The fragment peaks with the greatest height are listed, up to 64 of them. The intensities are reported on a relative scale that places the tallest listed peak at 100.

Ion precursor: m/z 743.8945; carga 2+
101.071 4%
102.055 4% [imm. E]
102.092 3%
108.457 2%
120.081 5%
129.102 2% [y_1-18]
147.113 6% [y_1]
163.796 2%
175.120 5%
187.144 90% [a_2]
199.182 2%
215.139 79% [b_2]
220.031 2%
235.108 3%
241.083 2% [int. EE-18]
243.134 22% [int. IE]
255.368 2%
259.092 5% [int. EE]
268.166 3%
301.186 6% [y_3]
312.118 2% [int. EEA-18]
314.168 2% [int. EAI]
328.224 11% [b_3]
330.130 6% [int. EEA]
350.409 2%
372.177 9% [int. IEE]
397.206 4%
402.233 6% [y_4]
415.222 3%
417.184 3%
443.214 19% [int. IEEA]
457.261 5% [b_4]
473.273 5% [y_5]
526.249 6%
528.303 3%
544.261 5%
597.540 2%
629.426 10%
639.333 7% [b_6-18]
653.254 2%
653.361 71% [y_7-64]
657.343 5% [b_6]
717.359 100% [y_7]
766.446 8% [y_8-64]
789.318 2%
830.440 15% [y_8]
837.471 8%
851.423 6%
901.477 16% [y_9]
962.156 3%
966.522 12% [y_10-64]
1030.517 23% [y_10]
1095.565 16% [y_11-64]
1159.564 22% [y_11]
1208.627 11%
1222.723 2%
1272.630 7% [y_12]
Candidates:
1) TIIEEAIPM[Oxidation]ATGPK (0.70)
2) TIIEEAIP[Oxidation]MATGPK (0.30)
Positional isomers that this scan does not fully resolve.
Measured neutral mass: 1485.774 Da

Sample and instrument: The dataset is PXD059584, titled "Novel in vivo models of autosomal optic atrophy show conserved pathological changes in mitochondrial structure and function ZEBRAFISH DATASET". Organism: Danio rerio. 25 larval heads lysed in LYSE buffer with beads and sonication; iST kit (PreOmics) digestion; C18 nano-LC (Ultimate 3000 RSLCnano) on Q Exactive, HCD; MaxQuant label-free quantification. Protein digestion was performed with trypsin. Note that the instrument was Q Exactive. The software merged each recognised isotope cluster into one peak at charge 1.